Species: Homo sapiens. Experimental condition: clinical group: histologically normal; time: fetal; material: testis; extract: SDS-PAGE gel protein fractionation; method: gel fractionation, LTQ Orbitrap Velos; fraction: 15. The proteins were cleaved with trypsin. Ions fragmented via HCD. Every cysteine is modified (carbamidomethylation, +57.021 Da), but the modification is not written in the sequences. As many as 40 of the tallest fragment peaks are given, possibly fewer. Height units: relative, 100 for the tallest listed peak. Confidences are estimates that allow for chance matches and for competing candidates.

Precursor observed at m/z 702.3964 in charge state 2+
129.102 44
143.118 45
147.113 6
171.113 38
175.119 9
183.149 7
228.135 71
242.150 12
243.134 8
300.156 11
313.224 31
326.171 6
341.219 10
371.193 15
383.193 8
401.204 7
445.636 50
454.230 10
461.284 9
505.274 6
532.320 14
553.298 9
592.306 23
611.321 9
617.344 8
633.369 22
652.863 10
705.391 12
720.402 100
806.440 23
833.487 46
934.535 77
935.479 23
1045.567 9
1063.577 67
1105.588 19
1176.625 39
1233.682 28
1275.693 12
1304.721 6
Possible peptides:
#1 VAGLETISTATGRK | 99%
Mods: none
Intensity explained: 73%
Bonds covered: 11 of 13
Source protein: Delta(14)-sterol reductase TM7SF2 (TM7SF2, O76062)
Residues: 323-336
Taxon: Homo sapiens
Stretches of unproven order: T11-R13
Annotated peaks: 147.113 is y1, 461.284 is y4, 532.320 is y5, 633.369 is y6, 720.402 is y7, 833.487 is y8, 934.535 is y9, 1063.577 is y10, 1233.682 is y12, 617.344 is y12(2+), 1304.721 is y13, 652.863 is y13(2+), 171.113 is b2, 228.135 is b3, 341.219 is b4, 129.102 is y1-H2O, 1045.567 is y10-H2O, 553.298 is b6-H2O, 143.118 is a2, 313.224 is a4, 242.150 is internal AGL, 243.134 is internal LE, 300.156 is internal GLE, 371.193 is internal AGLE, 401.204 is internal GLET